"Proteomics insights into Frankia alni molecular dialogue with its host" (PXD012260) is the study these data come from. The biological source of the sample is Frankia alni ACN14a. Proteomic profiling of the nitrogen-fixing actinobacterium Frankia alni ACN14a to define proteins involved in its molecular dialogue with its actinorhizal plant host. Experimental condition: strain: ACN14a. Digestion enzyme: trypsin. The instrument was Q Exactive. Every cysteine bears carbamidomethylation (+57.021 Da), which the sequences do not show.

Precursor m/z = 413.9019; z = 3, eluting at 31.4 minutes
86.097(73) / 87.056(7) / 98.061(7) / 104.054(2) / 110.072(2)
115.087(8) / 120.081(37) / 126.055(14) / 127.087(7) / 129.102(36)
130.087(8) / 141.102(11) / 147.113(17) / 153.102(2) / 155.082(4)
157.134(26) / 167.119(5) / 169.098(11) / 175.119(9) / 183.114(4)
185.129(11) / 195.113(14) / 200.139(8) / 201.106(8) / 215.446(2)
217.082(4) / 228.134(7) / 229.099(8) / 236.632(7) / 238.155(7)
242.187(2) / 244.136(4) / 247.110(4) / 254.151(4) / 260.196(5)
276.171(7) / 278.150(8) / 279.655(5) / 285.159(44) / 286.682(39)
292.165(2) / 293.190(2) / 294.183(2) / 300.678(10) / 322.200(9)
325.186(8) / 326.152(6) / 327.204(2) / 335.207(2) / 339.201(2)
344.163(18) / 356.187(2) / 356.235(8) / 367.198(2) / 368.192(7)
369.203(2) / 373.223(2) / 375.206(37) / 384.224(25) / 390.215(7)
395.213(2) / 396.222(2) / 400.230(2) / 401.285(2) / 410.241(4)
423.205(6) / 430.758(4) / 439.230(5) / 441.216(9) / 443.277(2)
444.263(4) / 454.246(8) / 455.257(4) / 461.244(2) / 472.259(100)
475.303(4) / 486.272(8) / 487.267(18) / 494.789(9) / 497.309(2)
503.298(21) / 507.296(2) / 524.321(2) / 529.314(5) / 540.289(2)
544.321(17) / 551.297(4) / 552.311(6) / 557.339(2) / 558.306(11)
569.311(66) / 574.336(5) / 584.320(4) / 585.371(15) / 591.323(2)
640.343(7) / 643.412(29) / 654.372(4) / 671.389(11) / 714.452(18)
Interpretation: FKNLPAPPPMK - confident
Modifications: none
Formula: C59H94N14O13S
Calculated mass: 1238.6846 Da
Intensity explained: 58%
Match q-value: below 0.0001
Organism: Frankia alni
Order not fixed by the main ion series: F1-K2
Assignments: 86.097 immonium L/I, 87.056 immonium N, 104.054 immonium M, 120.081 immonium F, 129.102 y1-H2O, 130.087 y1-NH3, 141.102 int(PA-CO), 147.113 y1, 167.119 int(PP-CO), 169.098 int(PA), 195.113 int(PP), 200.139 int(NL-CO), 201.106 int(PM-CO), 228.134 int(NL), 229.099 int(PM), 236.632 y4^2, 276.171 b2, 278.150 y2, 285.159 y5^2, 292.165 b5-NH3^2, 300.678 b5^2, 325.186 int(NLP), 326.152 int(PPM), 369.203 y7^2, 375.206 y3, 390.215 b3, 396.222 int(NLPA), 423.205 int(PPPM), 454.246 y4-H2O, 472.259 y4, 475.303 a4, 486.272 b4-NH3, 503.298 b4, 569.311 y5, 640.343 y6, 671.389 b6